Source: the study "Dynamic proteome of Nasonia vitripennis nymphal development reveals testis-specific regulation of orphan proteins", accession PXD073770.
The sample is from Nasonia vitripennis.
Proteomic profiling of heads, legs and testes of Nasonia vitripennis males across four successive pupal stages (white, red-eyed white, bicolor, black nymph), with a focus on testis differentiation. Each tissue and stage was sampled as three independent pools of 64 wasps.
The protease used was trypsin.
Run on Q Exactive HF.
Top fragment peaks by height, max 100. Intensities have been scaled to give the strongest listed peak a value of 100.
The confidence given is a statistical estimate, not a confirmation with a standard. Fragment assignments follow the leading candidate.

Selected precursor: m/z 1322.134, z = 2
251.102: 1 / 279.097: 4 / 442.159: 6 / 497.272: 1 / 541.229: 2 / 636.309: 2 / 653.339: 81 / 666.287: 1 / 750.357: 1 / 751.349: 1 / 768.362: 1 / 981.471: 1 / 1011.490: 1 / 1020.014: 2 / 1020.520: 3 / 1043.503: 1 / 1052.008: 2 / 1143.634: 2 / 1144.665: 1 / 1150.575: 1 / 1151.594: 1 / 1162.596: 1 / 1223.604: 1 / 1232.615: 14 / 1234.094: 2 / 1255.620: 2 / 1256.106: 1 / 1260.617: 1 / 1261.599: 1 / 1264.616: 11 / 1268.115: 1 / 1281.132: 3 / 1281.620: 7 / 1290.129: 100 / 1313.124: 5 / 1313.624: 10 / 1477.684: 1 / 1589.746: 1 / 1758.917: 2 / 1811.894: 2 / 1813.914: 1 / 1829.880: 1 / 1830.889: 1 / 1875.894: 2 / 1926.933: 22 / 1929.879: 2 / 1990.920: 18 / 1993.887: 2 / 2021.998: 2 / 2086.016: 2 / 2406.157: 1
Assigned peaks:
ion	m/z
a2	251.10
b2	279.10
b3	442.16
internal-PSALQ	497.27
b4	541.23
y5-NH3	636.31
y5	653.34
y6-H2O	750.36
y6	768.36
y18-CH4SO^2	1020.01
y18-CH4SO^2 isotope	1020.52
y18-NH3^2	1043.50
y18^2	1052.01
b10	1150.58
y21-CH4SO^2	1232.62
y21-H2O^2	1255.62
y21-NH3^2	1256.11
y21^2	1264.62
precursor-CH4SO^2	1290.13
precursor-H2O^2	1313.12
precursor-NH3^2	1313.62
y13-NH3	1589.75
b16-CH4SO	1811.89
y15-H2O	1829.88
y15-NH3	1830.89
b16	1875.89
b17	1990.92
y18-NH3	2086.02
Rank 1: DYYVPSALQLFSTSM(+15.99)RDPAFYR
Conf.: 90%
PTMs: oxidation on M15; Formula: C121H175N29O36S; Theoretical neutral mass: 2642.2475 Da; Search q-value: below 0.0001; Measured neutral mass: 2642.253 Da